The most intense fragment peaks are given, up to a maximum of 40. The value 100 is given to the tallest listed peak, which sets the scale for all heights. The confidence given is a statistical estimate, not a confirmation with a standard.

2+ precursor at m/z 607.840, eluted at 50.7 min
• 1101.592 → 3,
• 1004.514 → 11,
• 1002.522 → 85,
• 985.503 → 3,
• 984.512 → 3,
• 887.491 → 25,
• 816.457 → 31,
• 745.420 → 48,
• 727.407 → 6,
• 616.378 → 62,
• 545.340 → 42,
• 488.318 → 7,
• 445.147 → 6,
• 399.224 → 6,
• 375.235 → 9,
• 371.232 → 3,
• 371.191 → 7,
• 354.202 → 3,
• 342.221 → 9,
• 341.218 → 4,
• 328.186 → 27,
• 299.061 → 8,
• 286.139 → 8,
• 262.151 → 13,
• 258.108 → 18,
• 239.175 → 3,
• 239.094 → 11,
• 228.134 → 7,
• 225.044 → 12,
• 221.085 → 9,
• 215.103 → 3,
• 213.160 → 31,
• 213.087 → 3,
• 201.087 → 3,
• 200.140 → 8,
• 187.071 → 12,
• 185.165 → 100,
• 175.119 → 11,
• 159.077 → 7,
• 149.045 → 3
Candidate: LVDAAEAGLLSR
Assignment confidence: near certain
Competing matches: -
PTMs: none
Elemental formula: C52H91N15O18
Monoisotopic mass: 1213.6667 Da
Matched intensity: 85%
Organism: Homo sapiens
Precursor neutral mass: 1213.665 Da
Order not shown by the fragments: none
Peak annotations:
159.077,int DA-CO
175.119,y1
185.165,a2
187.071,int DA
201.087,int AE
213.160,b2
215.103,int VD
258.108,int DAA
262.151,y2
286.139,int VDA
328.186,b3
371.191,int EAGL
371.232,a4
375.235,y3
399.224,b4
488.318,y4
545.340,y5
616.378,y6
727.407,y7-H2O
745.420,y7
816.457,y8
887.491,y9
984.512,y10-H2O
985.503,y10-NH3
1002.522,y10
1101.592,y11

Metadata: The sample was obtained from Homo sapiens. Fragmentation was carried out by HCD.